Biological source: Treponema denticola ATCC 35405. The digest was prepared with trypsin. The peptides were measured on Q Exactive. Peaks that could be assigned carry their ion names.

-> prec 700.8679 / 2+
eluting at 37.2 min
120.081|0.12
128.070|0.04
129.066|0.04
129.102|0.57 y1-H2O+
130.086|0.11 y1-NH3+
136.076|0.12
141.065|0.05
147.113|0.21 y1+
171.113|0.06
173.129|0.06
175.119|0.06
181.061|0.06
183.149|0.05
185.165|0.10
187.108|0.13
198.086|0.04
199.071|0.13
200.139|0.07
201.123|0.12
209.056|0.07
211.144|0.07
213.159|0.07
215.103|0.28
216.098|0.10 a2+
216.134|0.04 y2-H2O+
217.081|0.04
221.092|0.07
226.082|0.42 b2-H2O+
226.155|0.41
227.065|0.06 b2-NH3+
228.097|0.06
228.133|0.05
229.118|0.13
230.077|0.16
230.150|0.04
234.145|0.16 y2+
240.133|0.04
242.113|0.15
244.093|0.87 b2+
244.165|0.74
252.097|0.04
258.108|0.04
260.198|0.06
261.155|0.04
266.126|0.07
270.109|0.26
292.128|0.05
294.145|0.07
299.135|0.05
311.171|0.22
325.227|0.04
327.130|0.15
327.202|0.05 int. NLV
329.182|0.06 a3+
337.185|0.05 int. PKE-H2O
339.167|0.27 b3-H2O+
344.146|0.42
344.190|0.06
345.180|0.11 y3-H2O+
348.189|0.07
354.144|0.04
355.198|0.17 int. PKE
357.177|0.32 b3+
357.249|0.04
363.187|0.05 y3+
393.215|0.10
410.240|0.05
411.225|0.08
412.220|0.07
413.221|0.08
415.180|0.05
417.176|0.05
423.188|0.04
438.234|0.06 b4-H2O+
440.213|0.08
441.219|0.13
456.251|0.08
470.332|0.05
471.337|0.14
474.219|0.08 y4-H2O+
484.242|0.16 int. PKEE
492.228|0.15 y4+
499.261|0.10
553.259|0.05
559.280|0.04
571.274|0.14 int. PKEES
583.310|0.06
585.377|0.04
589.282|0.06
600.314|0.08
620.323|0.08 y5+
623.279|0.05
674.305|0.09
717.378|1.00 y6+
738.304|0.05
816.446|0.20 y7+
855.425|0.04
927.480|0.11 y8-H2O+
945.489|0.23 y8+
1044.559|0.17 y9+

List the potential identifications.
ENLVEVPKEESK
Confidence: confident

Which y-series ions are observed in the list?
y1, y2, y3, y4, y5, y6, y7, y8 and y9.

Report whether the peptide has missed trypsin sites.
1, after K8.